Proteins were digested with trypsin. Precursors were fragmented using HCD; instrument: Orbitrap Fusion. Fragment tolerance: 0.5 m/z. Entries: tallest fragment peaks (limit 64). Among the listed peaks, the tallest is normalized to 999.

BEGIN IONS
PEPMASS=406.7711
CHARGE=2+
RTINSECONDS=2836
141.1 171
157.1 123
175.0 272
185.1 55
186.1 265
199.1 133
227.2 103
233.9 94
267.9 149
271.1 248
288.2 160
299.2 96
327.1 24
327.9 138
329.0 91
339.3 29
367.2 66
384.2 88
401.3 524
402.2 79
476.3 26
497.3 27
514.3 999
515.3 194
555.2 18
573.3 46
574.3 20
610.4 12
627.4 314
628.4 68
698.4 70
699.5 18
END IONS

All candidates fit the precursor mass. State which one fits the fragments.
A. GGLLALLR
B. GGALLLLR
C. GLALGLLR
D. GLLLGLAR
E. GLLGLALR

B, that is, GGALLLLR.

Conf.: 0.99
Assigned peaks:
y1	175.0
y2	288.2
y3	401.3
y4	514.3
y5	627.4
y6	698.4
b3	186.1
b4	299.2
y1-H2O	157.1
y2-NH3 or a4	271.1
y3-NH3 or a5	384.2
y3 13C	402.2
y4 13C	515.3
y5 13C	628.4
y6 13C	699.5